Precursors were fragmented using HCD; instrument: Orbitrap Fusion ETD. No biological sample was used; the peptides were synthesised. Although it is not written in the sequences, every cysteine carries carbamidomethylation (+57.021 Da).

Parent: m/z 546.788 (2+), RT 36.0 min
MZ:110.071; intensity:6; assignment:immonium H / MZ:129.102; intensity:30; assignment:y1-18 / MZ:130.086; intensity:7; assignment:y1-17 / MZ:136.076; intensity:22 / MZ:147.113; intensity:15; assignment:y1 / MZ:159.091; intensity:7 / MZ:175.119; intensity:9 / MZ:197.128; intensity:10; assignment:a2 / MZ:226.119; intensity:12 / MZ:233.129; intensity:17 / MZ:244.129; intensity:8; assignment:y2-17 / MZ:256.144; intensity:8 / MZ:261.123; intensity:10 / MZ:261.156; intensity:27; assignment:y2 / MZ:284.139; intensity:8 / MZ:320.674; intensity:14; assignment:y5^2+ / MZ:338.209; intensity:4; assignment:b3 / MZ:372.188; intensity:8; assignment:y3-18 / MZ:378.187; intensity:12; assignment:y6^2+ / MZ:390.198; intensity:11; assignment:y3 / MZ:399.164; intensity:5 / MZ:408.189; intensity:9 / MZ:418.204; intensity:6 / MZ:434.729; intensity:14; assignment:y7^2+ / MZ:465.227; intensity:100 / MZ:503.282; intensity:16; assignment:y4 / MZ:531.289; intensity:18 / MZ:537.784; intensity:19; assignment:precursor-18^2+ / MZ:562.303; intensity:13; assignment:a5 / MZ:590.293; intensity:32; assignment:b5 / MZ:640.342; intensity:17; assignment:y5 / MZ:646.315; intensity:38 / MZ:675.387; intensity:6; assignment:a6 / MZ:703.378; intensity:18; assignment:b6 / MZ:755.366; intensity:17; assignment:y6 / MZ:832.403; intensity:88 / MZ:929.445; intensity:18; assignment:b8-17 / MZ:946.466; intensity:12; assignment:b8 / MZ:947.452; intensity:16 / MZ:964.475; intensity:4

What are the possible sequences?
[-17.0265]-QLLDHLENK, high, 99%

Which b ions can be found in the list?
b3, b5, b6 and b8.